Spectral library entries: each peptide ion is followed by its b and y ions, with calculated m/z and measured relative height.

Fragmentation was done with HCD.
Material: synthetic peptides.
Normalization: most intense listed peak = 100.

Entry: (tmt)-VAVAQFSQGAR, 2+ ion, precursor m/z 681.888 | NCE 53
175.119 58 y1
246.156 13 y2
303.178 11 y3
329.239 83 b1
400.276 100 b2
431.236 5 y4
499.344 78 b3
518.268 6 y5
570.381 41 b4
665.337 3 y6
698.440 17 b5
864.432 1 y8
963.501 1 y9
1034.538 1 y10

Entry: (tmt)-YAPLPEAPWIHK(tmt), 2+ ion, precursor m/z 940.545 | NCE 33
376.276 43 y1
393.234 62 b1
464.271 100 b2
513.335 56 y2
561.323 15 b3
603.845 13 y8^2
626.419 15 y3
674.407 64 b4
708.914 13 y10^2
900.503 24 b6
909.551 57 y5
971.540 23 b7
980.588 25 y6
1206.683 66 y8
1254.672 11 b9
1367.756 9 b10
1416.820 48 y10
1504.815 14 b11

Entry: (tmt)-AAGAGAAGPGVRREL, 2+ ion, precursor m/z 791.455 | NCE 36
301.207 55 b1
372.244 41 b2
417.246 33 y3
429.266 27 b3
500.303 26 b4
541.807 2 y11^2
557.324 21 b5
573.347 4 y4
583.336 18 b12^2
605.836 4 y13^2
628.362 36 b6
641.355 13 y14^2
661.386 100 b13^2
672.415 3 y5
699.399 38 b7
725.907 87 b14^2
756.420 33 b8
826.489 9 y7
883.511 13 y8
910.494 9 b10
954.548 7 y9
1009.563 10 b11
1025.585 5 y10
1082.607 11 y11
1153.644 4 y12
1165.664 9 b12
1210.665 15 y13
1281.702 15 y14

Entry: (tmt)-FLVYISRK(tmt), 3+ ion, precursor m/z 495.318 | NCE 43
266.692 3 y2^2
310.208 4 y3^2
366.750 3 y4^2
376.276 48 y1
377.239 49 b1
448.282 8 y5^2
490.323 87 b2
497.816 9 y6^2
532.377 1 y2
554.358 25 y7^2
589.391 100 b3
619.409 5 y3
732.493 5 y4
752.454 40 b4
865.539 6 b5
895.556 10 y5
952.570 6 b6
994.625 7 y6
1107.709 4 y7

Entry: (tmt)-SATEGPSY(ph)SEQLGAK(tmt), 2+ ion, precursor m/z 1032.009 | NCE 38
317.202 57 b1
376.276 88 y1
388.239 59 b2
447.313 37 y2
489.287 51 b3
504.334 100 y3
617.418 43 y4
618.330 73 b4
675.351 39 b5
745.477 18 y5
772.404 2 b6
859.436 10 b7
874.520 8 y6
961.552 15 y7
1102.466 4 b8
1189.498 2 b9
1204.581 4 y8
1318.540 5 b10
1388.666 6 y10
1445.688 10 y11
1559.683 3 b12
1616.704 2 b13
1675.778 2 y13
1687.741 2 b14

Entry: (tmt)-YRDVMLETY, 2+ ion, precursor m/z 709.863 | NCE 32
182.081 33 y1
283.129 41 y2
382.219 4 b4^2
393.234 4 b1
447.739 19 b5^2
504.281 29 b6^2
549.335 4 b2
568.802 100 b7^2
619.326 42 b8^2
664.362 16 b3
755.364 3 y6
763.430 6 b4
894.471 23 b5
1007.555 22 b6
1136.597 42 b7

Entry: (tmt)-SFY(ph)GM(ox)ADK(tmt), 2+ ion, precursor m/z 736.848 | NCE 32
317.202 29 b1
376.276 100 y1
464.271 15 b2
491.303 12 y2
562.340 14 y3
707.300 12 b3
764.322 4 b4
766.397 6 y5
982.394 3 b6
1009.426 4 y6
1097.421 23 b7
1156.495 6 y7

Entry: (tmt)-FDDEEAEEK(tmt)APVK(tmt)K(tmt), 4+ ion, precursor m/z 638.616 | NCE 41
367.270 10 y2^2
376.276 57 y1
453.321 23 y6^3
465.331 83 y4^2
492.266 19 b2
496.336 32 y7^3
500.850 34 y5^2
539.350 11 y8^3
563.029 30 y9^3
606.043 17 y10^3
607.292 100 b3
649.057 28 y11^3
679.479 12 y6^2
687.400 15 y12^3
726.063 8 b13^3
733.534 15 y2
744.000 9 y7^2
776.383 30 b9^2
808.521 7 y8^2
811.901 20 b10^2
832.602 4 y3
844.040 10 y9^2
865.378 44 b5
909.962 5 b12^2
929.655 48 y4
936.415 24 b6
1000.692 14 y5
1030.596 3 y12^2
1065.457 21 b7
1194.500 15 b8

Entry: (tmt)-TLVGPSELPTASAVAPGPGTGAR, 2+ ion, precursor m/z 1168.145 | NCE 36
175.119 6 y1
331.218 52 b1
444.302 90 b2
543.370 68 b3
558.299 7 y6
600.392 36 b4
615.321 6 y7
712.374 48 y8
783.411 25 y9
784.477 9 b6
882.479 9 y10
913.519 47 b7
953.516 12 y11
1026.603 41 b8
1040.548 18 y12
1111.585 11 y13
1212.633 5 y14
1224.704 4 b10
1295.741 4 b11
1309.686 100 y15
1382.773 6 b12
1422.770 33 y16
1453.810 7 b13
1551.812 8 y17
1552.878 10 b14
1623.916 7 b15
1638.845 4 y18
1735.897 27 y19
1792.919 49 y20
1891.987 13 y21

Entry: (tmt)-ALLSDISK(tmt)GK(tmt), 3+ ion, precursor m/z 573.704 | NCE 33
301.207 17 b1
376.276 3 y1
395.781 5 y3^2
414.291 13 b2
433.297 11 y2
439.297 9 y4^2
495.839 100 y5^2
527.375 9 b3
553.353 6 y6^2
596.869 23 y7^2
614.407 3 b4
643.908 8 b8^2
653.411 19 y8^2
672.419 3 b9^2
709.953 20 y9^2
729.434 38 b5
790.555 1 y3
842.518 2 b6
877.587 3 y4
929.551 1 b7
1192.730 1 y7

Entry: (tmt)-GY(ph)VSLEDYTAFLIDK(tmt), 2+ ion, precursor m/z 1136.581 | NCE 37
287.192 13 b1
376.276 100 y1
491.303 34 y2
530.221 22 b2
604.387 25 y3
629.290 8 b3
716.322 8 b4
717.471 15 y4
829.406 11 b5
864.539 15 y5
935.576 11 y6
958.448 14 b6
1036.624 8 y7
1073.475 40 b7
1199.687 12 y8

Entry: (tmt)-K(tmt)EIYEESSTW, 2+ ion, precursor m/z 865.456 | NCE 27
205.097 14 y1
306.145 24 y2
393.177 2 y3
480.209 2 y4
561.334 32 b5^2
587.428 6 b1
609.251 2 y5
625.855 63 b6^2
669.371 69 b7^2
712.887 86 b8^2
716.471 10 b2
738.294 2 y6
763.411 100 b9^2
829.555 13 b3
901.357 1 y7
992.618 9 b4
1121.661 10 b5
1250.703 14 b6
1337.735 11 b7
1424.767 11 b8
1525.815 3 b9

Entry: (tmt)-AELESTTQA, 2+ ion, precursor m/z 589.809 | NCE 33
218.114 36 y2
301.207 6 b1
319.161 13 y3
430.250 26 b2
543.334 50 b3
672.377 100 b4
759.409 62 b5
860.456 56 b6
961.504 31 b7